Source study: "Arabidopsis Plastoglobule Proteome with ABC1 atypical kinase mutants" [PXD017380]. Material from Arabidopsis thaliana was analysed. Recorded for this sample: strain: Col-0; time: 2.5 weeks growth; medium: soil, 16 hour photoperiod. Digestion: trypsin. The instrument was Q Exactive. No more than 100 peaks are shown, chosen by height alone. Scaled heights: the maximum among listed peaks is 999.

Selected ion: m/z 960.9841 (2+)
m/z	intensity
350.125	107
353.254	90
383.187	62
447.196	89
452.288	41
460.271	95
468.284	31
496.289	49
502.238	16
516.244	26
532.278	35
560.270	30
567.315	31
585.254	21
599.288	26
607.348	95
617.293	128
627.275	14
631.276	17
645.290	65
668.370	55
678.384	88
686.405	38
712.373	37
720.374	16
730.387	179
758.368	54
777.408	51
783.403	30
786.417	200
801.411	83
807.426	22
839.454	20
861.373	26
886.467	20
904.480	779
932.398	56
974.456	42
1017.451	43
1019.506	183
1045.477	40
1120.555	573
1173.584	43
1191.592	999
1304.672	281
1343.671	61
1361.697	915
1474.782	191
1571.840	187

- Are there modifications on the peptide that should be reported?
  None to report.

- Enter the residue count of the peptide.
  The peptide has 18 residues.

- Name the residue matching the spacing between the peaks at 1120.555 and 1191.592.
  The observed gap, 71.037, agrees with the residue mass of alanine (A), 71.037.

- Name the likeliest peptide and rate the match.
  1) SFDPLGLATDPEAFAELK	0.99

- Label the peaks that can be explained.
  452.288 = internal-PLGLA, 516.244 = internal-PEAFA, 532.278 = a_5, 560.270 = b_5, 599.288 = b_6-H2O, 607.348 = y_5, 617.293 = b_6, 645.290 = internal-PEAFAE, 678.384 = y_6, 712.373 = b_7-H2O, 730.387 = b_7, 777.408 = y_15-H2O++, 783.403 = b_8-H2O, 786.417 = y_15++, 801.411 = b_8, 807.426 = y_7, 886.467 = y_8-H2O, 904.480 = y_8, 1019.506 = y_9, 1120.555 = y_10, 1173.584 = y_11-H2O, 1191.592 = y_11, 1304.672 = y_12, 1361.697 = y_13, 1474.782 = y_14, 1571.840 = y_15

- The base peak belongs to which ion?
  That's y_11 at m/z 1191.592, in other words the last 11 residues (ATDPEAFAELK), charge 1+.

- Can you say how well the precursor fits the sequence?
  A theoretical m/z of 960.9831 puts the error at +1.0 ppm.

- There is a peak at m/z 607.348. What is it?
  The ion y_5 accounts for m/z 607.348: the last 5 residues (FAELK), charge 1+.